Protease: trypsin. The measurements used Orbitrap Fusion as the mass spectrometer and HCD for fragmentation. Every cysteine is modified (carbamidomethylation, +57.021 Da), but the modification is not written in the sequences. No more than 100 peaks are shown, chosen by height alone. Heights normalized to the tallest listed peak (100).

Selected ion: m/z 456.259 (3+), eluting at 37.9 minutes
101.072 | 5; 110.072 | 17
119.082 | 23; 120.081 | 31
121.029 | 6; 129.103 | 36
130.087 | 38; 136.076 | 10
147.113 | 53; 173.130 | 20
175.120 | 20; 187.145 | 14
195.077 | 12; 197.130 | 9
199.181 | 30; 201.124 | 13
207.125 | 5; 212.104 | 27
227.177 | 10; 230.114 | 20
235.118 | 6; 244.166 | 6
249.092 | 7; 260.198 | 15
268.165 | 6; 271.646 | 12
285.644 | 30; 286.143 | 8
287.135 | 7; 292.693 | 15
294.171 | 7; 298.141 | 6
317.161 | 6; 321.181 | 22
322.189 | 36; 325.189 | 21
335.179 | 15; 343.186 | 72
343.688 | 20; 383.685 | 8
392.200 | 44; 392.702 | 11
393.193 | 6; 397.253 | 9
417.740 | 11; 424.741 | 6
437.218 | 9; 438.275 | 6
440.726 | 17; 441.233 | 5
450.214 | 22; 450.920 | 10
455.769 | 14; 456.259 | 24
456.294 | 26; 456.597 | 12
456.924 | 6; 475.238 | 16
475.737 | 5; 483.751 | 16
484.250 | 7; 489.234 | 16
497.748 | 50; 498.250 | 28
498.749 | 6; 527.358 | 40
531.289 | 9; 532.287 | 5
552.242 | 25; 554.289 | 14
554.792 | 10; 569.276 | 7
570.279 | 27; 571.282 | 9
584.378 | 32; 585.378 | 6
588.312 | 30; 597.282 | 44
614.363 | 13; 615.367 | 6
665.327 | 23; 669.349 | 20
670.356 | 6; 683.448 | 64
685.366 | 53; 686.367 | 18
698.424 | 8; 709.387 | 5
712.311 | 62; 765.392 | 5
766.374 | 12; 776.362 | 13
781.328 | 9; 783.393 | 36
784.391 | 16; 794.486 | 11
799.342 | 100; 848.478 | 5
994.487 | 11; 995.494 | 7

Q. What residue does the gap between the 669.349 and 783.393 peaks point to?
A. Between the peaks lies a gap of 114.044, matching asparagine (N), for which the residue mass is 114.043.

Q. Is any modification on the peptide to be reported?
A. None.

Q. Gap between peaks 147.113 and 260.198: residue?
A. The gap equals 113.085 and corresponds to leucine or isoleucine (L/I), which has a residue mass of 113.084.

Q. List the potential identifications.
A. HRFEVNPNLIK, probability 0.99

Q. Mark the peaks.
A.
* 110.072 = imm H
* 120.081 = imm F
* 129.103 = y1-H2O
* 130.087 = y1-NH3
* 147.113 = y1
* 187.145 = y3^2
* 244.166 = y4^2
* 260.198 = y2
* 285.644 = b4^2
* 286.143 = b4^2 M+1
* 292.693 = y5^2
* 294.171 = b2
* 325.189 = internal PNL
* 335.179 = b5^2
* 383.685 = b6-NH3^2
* 392.200 = b6^2
* 392.702 = b6^2 M+1
* 438.275 = internal PNLI
* 440.726 = b7^2
* 456.259 = parent^3
* 456.597 = parent^3 M+1
* 489.234 = b8-NH3^2
* 497.748 = b8^2
* 498.250 = b8^2 M+1
* 498.749 = b8^2 M+2
* 532.287 = internal RFEV
* 554.289 = b9^2
* 554.792 = b9^2 M+1
* 570.279 = b4
* 571.282 = b4 M+1
* 584.378 = y5
* 585.378 = y5 M+1
* 669.349 = b5
* 670.356 = b5 M+1
* 698.424 = y6
* 783.393 = b6
* 784.391 = b6 M+1
* 994.487 = b8
* 995.494 = b8 M+1

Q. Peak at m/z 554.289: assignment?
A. The ion b9^2 accounts for m/z 554.289: the first 9 residues (HRFEVNPNL), charge 2+.

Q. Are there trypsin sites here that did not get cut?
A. Cleavage did not occur after R2; the total is 1.

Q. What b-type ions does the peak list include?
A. b2, b4, b5, b6, b7, b8 and b9.